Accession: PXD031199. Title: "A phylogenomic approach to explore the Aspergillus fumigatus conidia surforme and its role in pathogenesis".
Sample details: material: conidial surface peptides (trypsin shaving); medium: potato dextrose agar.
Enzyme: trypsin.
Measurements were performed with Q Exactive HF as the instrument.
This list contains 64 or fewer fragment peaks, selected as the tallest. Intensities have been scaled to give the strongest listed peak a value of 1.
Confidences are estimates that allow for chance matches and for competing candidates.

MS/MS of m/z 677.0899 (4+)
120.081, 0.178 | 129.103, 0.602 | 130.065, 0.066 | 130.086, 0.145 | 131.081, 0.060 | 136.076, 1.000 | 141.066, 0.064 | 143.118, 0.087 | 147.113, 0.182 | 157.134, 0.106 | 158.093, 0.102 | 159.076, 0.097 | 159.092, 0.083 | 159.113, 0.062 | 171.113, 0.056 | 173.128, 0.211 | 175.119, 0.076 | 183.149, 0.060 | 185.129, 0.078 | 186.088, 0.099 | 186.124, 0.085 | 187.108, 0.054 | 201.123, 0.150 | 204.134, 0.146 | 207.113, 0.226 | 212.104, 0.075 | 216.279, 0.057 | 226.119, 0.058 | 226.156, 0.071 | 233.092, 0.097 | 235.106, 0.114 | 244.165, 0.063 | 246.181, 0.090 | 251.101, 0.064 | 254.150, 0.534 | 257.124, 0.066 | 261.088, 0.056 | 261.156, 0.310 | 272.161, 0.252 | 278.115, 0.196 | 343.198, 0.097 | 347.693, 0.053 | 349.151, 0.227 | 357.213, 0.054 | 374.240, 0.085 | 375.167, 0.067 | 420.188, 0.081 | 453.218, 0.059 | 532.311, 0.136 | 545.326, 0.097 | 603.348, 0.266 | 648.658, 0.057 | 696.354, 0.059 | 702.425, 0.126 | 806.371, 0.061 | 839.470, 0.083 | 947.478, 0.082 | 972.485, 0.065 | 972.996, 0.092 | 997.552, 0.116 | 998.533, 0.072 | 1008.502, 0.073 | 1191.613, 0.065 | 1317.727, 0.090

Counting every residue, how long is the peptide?
The peptide is 29 residues long.

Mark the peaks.
y1-H2O at 129.103, y1-NH3 at 130.086, y3(2+) at 131.081, imm(Y) at 136.076, b2-H2O at 141.066, int IG-CO at 143.118, y1 at 147.113, int LA-CO at 157.134, int NA-CO at 158.093, b2 at 159.076, int IG at 171.113, int SL-CO at 173.128, int LA at 185.129, int NA at 186.088, y2-H2O at 186.124, y2-NH3 at 187.108, int SL at 201.123, y2 at 204.134, int AY-CO at 207.113, int AY at 235.106, a3 at 244.165, b3-H2O at 254.150, int NAA at 257.124, y3 at 261.156, b3 at 272.161, int YN at 278.115, b4 at 343.198, int AYN at 349.151, y4-NH3 at 357.213, y4 at 374.240, int AYNA at 420.188, y6 at 532.311, y7 at 603.348, y21(3+) at 648.658, y8 at 702.425, y9 at 839.470, y21(2+) at 972.485, y21(2+) 13C at 972.996, y11 at 997.552, y13 at 1191.613

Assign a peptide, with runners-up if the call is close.
  ASLAYNAAGGSHVDSIGHGTHVAGTIGGK: very high, 99%

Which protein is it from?
Alkaline protease 1 (alp1, P28296, Aspergillus fumigatus), residues 176 to 204.

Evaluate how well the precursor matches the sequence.
We calculate m/z 677.0902, so the error is -0.5 ppm.

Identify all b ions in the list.
b2, b3 and b4.